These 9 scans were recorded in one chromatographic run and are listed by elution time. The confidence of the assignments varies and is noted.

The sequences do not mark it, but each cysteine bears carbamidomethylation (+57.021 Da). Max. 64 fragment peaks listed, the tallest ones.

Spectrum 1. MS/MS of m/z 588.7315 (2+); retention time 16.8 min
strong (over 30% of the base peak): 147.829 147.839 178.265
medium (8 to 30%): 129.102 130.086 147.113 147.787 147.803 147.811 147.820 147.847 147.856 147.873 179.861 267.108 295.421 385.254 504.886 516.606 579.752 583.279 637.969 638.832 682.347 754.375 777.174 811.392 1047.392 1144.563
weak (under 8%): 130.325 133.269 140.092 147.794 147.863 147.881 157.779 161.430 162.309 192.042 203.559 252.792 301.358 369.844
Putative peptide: no reliable match
Precursor neutral mass: 1175.448 Da

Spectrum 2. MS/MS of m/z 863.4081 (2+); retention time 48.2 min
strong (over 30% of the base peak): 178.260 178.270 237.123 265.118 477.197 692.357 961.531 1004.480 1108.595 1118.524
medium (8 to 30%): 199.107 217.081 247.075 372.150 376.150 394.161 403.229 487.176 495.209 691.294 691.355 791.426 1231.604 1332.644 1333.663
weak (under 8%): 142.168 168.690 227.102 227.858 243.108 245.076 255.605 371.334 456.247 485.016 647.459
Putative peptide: TYETINPTDGSVICR
ID confidence: 90%
Formula: C72H116N20O27S
Calculated monoisotopic mass: 1724.8039 Da
Mass error: -1.3 ppm
Backbone bonds with an ion: 6 of 14
Precursor neutral mass: 1724.802 Da
Interpreted peaks:
y6 691.355
y9 1004.480
y10 1118.524
y11 1231.604
y12 1332.644
b2 265.118
b3 394.161
b4 495.209
b3-H2O 376.150
b4-H2O 477.197
a2 237.123
internal PT 199.107
internal TD 217.081

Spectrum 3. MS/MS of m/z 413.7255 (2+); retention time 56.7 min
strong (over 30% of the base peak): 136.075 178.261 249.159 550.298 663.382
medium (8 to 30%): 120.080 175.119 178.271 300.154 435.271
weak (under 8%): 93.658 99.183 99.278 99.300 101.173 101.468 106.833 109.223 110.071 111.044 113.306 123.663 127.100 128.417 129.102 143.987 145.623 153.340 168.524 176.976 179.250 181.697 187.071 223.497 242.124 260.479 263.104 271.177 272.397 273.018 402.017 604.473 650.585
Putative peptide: unknown
Precursor neutral mass: 825.436 Da

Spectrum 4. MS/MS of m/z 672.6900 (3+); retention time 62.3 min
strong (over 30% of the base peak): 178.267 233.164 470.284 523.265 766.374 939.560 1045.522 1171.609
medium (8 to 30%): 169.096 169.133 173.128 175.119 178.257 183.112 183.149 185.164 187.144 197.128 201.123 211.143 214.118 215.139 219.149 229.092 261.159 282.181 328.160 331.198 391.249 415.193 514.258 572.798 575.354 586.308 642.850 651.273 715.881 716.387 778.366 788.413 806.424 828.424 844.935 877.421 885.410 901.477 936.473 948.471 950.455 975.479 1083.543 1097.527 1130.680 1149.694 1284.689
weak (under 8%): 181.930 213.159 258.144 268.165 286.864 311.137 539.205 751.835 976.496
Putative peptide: not identified
Precursor neutral mass: 2015.048 Da

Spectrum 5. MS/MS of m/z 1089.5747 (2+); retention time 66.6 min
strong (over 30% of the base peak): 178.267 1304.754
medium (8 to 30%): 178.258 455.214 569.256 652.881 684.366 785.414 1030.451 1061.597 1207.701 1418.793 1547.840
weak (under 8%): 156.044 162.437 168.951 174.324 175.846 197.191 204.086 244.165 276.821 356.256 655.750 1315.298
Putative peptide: AAYPDLENPPLLVTPSQQPK
ID confidence: 90%
Formula: C99H156N24O31
Calculated monoisotopic mass: 2177.1368 Da
Mass error: -0.9 ppm
Backbone bonds with an ion: 7 of 19
Precursor neutral mass: 2177.135 Da
Interpreted peaks:
y2 244.165
y6 684.366
y7 785.414
y11 1207.701
y12 1304.754
y12 2+ 652.881
y13 1418.793
y14 1547.840
internal PDLE 455.214
internal PDLEN 569.256

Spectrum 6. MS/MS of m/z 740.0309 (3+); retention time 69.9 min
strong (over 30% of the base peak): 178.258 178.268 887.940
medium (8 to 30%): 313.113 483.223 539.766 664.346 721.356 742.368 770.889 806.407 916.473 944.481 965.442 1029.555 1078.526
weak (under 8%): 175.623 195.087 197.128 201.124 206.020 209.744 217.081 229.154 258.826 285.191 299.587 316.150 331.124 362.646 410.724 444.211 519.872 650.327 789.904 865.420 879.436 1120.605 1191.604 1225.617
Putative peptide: DSQLYAVDYETLTRPFSGR
ID confidence: 90%
Formula: C98H148N26O33
Calculated monoisotopic mass: 2217.0702 Da
Mass error: +0.3 ppm
Backbone bonds with an ion: 6 of 18
Precursor neutral mass: 2217.071 Da
Interpreted peaks:
y7 2+ 410.724
y12 2+ 721.356
y13 2+ 770.889
y14 2+ 806.407
y15 2+ 887.940
y16 2+ 944.481
b3 331.124
b4 444.211
b3-H2O 313.113

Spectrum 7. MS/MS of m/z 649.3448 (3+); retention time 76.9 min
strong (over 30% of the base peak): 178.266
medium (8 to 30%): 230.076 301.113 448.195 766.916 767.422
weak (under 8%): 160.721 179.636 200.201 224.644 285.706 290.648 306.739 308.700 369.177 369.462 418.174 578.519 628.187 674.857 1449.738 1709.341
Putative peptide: not identified
Precursor neutral mass: 1945.013 Da

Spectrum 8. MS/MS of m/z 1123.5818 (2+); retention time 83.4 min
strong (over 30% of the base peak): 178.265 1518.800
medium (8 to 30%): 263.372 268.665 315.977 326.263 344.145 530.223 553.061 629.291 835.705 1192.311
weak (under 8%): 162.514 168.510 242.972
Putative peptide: WVDEVVPAAPYVTTLETLDK
ID confidence: 60%
Precursor neutral mass: 2245.149 Da
Interpreted peaks:
y14 1518.800
b4 530.223
b5 629.291
internal VDE 344.145

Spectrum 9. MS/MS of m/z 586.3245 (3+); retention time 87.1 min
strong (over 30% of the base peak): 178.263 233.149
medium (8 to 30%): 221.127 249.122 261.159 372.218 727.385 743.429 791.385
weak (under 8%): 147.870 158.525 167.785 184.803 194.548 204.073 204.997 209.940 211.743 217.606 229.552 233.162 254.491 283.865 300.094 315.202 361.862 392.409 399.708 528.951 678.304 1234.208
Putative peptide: no reliable match
Precursor neutral mass: 1755.952 Da

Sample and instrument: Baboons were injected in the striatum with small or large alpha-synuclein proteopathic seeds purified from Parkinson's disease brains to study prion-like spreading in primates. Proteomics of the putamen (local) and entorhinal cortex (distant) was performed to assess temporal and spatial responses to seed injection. Digested with trypsin. Instrument = Orbitrap Fusion Lumos; fragmentation = HCD.